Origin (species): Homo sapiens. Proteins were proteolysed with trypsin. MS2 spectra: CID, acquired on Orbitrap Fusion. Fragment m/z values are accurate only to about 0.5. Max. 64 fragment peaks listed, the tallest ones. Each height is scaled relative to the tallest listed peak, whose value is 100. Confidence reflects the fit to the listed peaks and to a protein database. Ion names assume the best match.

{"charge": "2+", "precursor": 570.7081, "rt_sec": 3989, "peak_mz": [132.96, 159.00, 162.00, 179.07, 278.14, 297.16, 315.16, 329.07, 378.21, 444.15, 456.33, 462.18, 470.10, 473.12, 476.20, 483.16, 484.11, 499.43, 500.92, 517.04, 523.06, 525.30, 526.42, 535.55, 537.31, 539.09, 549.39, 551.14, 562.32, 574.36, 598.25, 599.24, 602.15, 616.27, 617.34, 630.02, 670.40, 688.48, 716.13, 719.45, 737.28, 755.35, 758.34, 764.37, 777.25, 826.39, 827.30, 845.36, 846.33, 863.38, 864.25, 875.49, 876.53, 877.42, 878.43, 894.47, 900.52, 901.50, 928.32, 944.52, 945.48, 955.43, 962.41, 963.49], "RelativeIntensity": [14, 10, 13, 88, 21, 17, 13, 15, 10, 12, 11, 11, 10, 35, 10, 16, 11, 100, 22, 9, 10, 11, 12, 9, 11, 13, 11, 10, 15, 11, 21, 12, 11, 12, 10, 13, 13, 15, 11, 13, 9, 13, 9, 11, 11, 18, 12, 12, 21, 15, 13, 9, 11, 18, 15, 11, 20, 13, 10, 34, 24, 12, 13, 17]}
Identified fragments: 179.07: y1 +C(+57.02), 278.14: y2 +V, 525.30: y4 +C(+57.02)S, 826.39: y6 +WD, 315.16: b3 +EGQ, 616.27: b5 +WD, 863.38: b7 +C(+57.02)S, 962.41: b8 +V, 297.16: b3-H2O, 483.16: b4-H2O, 598.25: b5-H2O, 758.34: b6-H2O, 845.36: b7-H2O, 846.33: b7-NH3, 944.52: b8-H2O, 827.30: y6 isotope, 945.48: b8-H2O isotope
Hits:
1. EGQWDC(+57.02)SVC(+57.02), probability 99%
Modifications: carbamidomethylation on C6 and carbamidomethylation on C9; Elemental formula: C45H65N13O18S2; Calculated monoisotopic mass: 1139.4012 Da; Error: +0.4 ppm; Explained intensity: 34%; Bond coverage: 4 of 8; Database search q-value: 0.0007; Species: Homo sapiens; Neutral mass: 1139.402 Da; Termini: one end was not made by the enzyme